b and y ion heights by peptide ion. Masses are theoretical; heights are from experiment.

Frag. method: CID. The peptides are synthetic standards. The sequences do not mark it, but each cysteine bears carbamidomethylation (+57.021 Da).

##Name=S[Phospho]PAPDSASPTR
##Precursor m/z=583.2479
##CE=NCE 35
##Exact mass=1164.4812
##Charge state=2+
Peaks
830.400 [1.00] y8; 415.704 [0.48] y8^2; 336.096 [0.39] b3
451.222 [0.32] y9^2; 460.251 [0.20] y4; 373.219 [0.17] y3
265.058 [0.15] b2; 548.175 [0.14] b5; 531.289 [0.10] y5
618.321 [0.09] y6; 499.749 [0.06] y10^2; 793.276 [0.05] b8
175.119 [0.04] y1; 635.207 [0.03] b6; 706.244 [0.03] b7
733.348 [0.03] y7; 266.148 [0.02] y5^2; 433.148 [0.02] b4
901.437 [0.02] y9; 991.377 [0.02] b10; 890.329 [0.01] b9

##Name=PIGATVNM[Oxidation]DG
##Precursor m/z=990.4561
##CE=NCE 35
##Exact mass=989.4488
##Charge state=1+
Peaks
915.424 [1.00] b9; 780.319 [0.54] y8; 539.319 [0.37] b6
452.145 [0.29] y4; 652.261 [0.27] y6; 653.362 [0.21] b7
800.397 [0.15] b8; 551.213 [0.12] y5; 440.250 [0.10] b5
893.403 [0.08] y9; 339.203 [0.07] b4; 723.298 [0.07] y7
338.102 [0.04] y3

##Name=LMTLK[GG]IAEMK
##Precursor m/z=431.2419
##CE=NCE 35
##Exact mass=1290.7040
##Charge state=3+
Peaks
524.297 [1.00] y8^2; 478.233 [0.50] y4; 591.317 [0.34] y5
407.196 [0.27] y3; 589.817 [0.22] y9^2; 417.231 [0.21] y6^2
351.204 [0.16] b5^2; 245.132 [0.15] b2; 278.153 [0.13] y2
296.162 [0.08] y5^2; 701.401 [0.08] b5; 346.180 [0.07] b3
459.264 [0.07] b4; 473.773 [0.06] y7^2; 239.620 [0.03] y4^2
443.265 [0.03] b7^2; 507.786 [0.03] b8^2; 147.113 [0.02] y1
814.486 [0.02] b6; 833.455 [0.02] y6; 573.307 [0.01] b9^2